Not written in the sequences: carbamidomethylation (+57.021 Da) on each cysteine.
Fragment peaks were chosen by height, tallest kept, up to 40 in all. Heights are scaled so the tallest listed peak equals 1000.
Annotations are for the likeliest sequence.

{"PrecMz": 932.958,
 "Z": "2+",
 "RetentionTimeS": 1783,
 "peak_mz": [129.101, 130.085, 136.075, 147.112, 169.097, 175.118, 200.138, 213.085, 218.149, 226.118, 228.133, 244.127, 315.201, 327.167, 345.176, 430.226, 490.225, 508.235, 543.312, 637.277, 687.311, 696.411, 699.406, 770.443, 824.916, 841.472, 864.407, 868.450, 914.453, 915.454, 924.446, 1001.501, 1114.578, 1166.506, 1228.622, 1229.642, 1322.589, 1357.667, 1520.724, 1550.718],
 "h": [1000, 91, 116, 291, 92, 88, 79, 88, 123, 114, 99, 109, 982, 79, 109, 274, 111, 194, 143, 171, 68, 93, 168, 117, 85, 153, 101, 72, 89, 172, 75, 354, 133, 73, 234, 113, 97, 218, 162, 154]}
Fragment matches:
147.112  y1 +K
218.149  y2 +A
315.201  y3 +P
430.226  y4 +D
543.312  y5 +I
699.406  y7 +GV
770.443  y8 +A
841.472  y9 +A
1001.501  y10 +C
1114.578  y11 +L
1228.622  y12 +N
1357.667  y13 +E
1520.724  y14 +Y
824.916  y15 2+ +K
345.176  b3 +TDK
508.235  b4 +Y
637.277  b5 +E
864.407  b7 +NL
1166.506  b10 +CAA
1322.589  b12 +GV
1550.718  b14 +ID
129.101  y1-H2O
130.085  y1-NH3
200.138  y2-H2O
327.167  b3-H2O
490.225  b4-H2O
924.446  prec-NH3 2+
169.097  int PA
213.085  int DP
228.133  int NL
244.127  int DK
136.075  Imm-Y
Sequences that fit:
1. TDKYENLCAAGVIDPAK 99%
Modifications: only the fixed ones; Chemical formula: C80H129N21O28S; Calculated monoisotopic mass: 1863.9037 Da; Matched intensity: 89%; Measured neutral mass: 1863.901 Da; Residues the ladder does not order: T1-D2, G11-V12

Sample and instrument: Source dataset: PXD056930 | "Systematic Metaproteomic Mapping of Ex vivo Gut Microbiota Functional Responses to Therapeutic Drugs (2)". The sample: organism: human gut metagenome; material: feces (ex vivo cultured gut microbiota). enzyme=trypsin. Spectra were acquired by HCD fragmentation; the instrument was Orbitrap Exploris 480.